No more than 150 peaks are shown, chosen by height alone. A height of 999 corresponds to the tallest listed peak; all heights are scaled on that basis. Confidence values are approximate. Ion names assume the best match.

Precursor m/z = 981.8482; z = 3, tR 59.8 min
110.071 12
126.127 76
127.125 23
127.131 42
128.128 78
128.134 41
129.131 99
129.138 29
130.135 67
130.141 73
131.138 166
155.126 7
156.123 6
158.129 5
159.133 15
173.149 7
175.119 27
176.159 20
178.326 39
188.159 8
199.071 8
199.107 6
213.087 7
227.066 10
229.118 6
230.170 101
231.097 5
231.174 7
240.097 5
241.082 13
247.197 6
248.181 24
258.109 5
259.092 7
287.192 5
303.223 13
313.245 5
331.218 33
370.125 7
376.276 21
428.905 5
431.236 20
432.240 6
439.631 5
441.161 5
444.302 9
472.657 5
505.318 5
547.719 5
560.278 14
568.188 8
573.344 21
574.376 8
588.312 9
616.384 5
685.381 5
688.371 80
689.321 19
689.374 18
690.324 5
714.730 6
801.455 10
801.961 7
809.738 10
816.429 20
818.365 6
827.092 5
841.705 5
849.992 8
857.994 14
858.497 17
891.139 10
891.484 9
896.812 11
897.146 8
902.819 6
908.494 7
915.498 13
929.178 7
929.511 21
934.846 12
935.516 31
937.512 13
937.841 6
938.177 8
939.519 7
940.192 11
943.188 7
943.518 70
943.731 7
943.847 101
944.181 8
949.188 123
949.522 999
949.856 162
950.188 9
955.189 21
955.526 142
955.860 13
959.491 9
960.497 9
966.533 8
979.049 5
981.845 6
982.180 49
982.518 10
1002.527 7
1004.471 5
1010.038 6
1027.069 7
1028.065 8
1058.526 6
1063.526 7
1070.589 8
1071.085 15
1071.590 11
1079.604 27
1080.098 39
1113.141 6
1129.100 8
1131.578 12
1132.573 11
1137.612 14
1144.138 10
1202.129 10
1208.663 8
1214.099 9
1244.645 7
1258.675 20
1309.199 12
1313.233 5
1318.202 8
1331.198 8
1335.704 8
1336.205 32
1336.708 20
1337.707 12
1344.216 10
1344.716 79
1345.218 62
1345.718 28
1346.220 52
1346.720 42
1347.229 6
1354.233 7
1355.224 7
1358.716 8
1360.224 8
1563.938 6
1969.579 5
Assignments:
  175.119 y1 +R
  431.236 y3 +QQ
  560.278 y4 +E
  689.321 y5 +E
  818.365 y6 +E
  588.312 y7++ +K(tmt)
  331.218 b1 +(tmt)-T
  444.302 b2 +L
  573.344 b3 +E
  688.371 b4 +D
  816.429 b5 +Q
  915.498 b6 +V
  1002.527 b7 +S
  1131.578 b8 +E
  801.455 b10++ +LK(tmt)
  857.994 y10-H3PO4++
  1079.604 y14-H3PO4++
  303.223 a1
  949.188 p-H3PO4+++
  981.845 p+++
  230.170 tag ion
  126.127 reporter
  127.125 reporter
  127.131 reporter
  128.128 reporter
  128.134 reporter
  129.131 reporter
  129.138 reporter
  130.135 reporter
  130.141 reporter
  131.138 reporter
  231.174 tag ion M+1
  432.240 y3 M+1
  689.374 b4 M+1
  690.324 y5 M+1
  801.961 b10++ M+1
  858.497 y10-H3PO4++ M+1
  1080.098 y14-H3PO4++ M+1
  1132.573 b8 M+1
Best candidate: (tmt)-TLEDQVSELK(tmt)S(ph)K(tmt)EEEQQR [98%]
Modified residues: a TMT 6/10/11-plex tag on the N-terminus, a TMT 6/10/11-plex tag on K10, phosphorylation on S11 and a TMT 6/10/11-plex tag on K12 | Elemental formula: C113[13C]12H211N29[15N]3O46P | Monoisotopic mass: 2942.5206 Da | Error: +0.7 ppm | Share of listed intensity explained: 34% | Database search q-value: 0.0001 | Residues the ladder does not order: L9-K10

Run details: The sample was prepared from Mus musculus. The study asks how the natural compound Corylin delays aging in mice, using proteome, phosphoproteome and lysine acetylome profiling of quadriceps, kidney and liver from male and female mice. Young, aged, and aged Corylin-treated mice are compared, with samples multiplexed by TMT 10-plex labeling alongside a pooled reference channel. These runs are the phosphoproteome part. Conditions of this sample: strain: C57BL/6J; material: quadriceps muscle; extract: TiO2 phosphopeptide enrichment (acetyl-lysine flow-through); sex: male; mixed groups: young, aged, aged + Corylin, pooled reference. Proteins were cut into peptides with trypsin. Instrument for these spectra: Orbitrap Fusion Lumos.